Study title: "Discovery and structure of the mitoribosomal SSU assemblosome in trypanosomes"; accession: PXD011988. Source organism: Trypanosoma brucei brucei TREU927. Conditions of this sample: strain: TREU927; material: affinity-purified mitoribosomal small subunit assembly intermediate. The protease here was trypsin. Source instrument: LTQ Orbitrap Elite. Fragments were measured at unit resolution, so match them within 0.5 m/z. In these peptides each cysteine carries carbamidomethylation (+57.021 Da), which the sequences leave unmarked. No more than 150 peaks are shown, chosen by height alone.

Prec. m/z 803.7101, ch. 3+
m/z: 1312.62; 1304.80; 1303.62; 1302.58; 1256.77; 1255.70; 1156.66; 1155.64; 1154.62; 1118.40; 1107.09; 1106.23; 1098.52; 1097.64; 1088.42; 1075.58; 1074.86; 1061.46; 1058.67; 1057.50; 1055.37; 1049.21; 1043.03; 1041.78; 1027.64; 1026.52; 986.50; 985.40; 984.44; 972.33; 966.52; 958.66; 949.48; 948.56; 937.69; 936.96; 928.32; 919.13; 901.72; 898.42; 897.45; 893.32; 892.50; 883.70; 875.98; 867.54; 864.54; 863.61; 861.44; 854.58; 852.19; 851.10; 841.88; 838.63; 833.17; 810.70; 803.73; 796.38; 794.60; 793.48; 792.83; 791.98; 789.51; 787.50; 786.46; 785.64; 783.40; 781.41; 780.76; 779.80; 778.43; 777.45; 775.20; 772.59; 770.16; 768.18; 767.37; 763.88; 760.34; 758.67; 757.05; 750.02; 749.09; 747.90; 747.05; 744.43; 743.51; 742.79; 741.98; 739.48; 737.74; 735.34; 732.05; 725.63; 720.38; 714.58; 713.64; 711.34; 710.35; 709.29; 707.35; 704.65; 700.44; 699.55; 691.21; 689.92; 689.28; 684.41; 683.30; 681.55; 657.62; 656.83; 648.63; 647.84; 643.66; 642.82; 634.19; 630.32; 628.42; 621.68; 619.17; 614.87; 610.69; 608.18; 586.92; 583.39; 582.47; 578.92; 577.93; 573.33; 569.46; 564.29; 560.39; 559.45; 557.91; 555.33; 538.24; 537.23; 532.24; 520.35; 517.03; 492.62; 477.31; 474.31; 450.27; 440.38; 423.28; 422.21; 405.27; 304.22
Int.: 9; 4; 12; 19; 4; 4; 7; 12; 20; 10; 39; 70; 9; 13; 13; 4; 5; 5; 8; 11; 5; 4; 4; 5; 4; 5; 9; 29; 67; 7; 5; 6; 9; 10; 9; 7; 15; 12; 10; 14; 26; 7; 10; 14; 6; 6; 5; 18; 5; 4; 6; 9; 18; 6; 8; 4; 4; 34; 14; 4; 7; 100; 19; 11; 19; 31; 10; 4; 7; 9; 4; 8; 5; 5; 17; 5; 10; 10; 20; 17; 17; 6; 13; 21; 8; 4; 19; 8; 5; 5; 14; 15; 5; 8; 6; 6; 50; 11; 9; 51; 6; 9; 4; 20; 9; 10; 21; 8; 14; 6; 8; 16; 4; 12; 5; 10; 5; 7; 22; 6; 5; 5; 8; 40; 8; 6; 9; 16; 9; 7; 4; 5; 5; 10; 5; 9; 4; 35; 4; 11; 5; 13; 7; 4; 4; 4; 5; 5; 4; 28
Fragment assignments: 422.21 [y3]; 450.27 [b5-H2O]; 537.23 [y4]; 538.24 [y4 isotope]; 555.33 [b6]; 577.93 [y11++]; 578.92 [b12++]; 608.18 [y5]; 628.42 [b13++]; 656.83 [b14++]; 683.30 [b7]; 709.29 [y6]; 710.35 [y6 isotope]; 713.64 [b15++]; 757.05 [b16++]; 796.38 [y7]; 851.10 [b18++]; 867.54 [b9]; 892.50 [b19-H2O++]; 897.45 [y8]; 898.42 [y8 isotope]; 901.72 [b19++]; 936.96 [b20++]; 984.44 [y9]; 985.40 [y9 isotope]; 1057.50 [y21++]; 1106.23 [y22++]; 1154.62 [y11 or y23++]; 1255.70 [b13]; 1312.62 [b14]
Match: TPPTASKPSSSDVGISTSTADCSR
ID confidence: 0.99
Close rivals: none found
Precursor mass error: -1.7 ppm
Explained intensity: 35%
Bond coverage: 15 of 23
Protein: Tuzin (Tb04.26G5.90, Q585L1)
Position in protein: 19-42
Protein's organism: Trypanosoma brucei
Measured neutral mass: 2408.108 Da
Residues the ladder does not order: T1-P2, T4-S6, P8-S9, S10-D12, C22-R24